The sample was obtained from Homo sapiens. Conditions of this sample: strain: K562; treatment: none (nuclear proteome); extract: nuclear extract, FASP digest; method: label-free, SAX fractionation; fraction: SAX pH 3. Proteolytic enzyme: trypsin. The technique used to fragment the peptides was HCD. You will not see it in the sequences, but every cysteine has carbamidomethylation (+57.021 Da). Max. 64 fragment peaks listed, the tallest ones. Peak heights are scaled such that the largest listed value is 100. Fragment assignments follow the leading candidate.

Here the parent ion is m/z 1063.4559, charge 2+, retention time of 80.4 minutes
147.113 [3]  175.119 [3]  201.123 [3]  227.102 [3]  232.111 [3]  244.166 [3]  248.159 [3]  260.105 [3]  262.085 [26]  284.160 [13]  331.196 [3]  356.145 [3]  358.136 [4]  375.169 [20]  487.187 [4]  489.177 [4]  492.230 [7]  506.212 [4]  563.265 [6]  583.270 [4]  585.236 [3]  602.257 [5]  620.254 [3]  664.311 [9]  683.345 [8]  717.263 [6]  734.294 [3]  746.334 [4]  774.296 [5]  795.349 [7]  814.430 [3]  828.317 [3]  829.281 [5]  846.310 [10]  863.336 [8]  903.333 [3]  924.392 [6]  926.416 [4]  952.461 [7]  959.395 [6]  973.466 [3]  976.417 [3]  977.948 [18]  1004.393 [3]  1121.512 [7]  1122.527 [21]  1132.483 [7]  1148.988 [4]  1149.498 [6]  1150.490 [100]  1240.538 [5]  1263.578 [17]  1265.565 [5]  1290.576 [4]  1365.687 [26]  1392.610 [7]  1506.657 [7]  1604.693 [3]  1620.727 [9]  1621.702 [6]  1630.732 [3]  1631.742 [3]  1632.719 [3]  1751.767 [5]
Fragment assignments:
mz,ion
147.113,y1 +K
248.159,y2 +T
492.230,y4 +DE
563.265,y5 +A
664.311,y6 +T
795.349,y7 +M
924.392,y8 +E
1150.490,y10 +PE
1263.578,y11 +I
1392.610,y12 +E
1506.657,y13 +N
262.085,b2 +TC
375.169,b3 +I
506.212,b4 +M
620.254,b5 +N
734.294,b6 +N
863.336,b7 +E
976.417,b8 +I
1132.483,y10-H2O
717.263,b6-NH3
846.310,b7-NH3
959.395,b8-NH3
227.102,int PE
356.145,int PEE
358.136,int NNE
487.187,int PEEM
489.177,int MNNE
Best hit: TCIMNNEIPEEMTADETK (near certain)
Modifications: only the fixed ones
Chemical formula: C85H140N22O35S3
Monoisotopic mass: 2124.9014 Da
Matched intensity: 57%
Protein: F-box only protein 38 (FBXO38, Q6PIJ6)
Observed mass: 2124.897 Da
Stretches of unproven order: T1-C2, P9-E10, D15-E16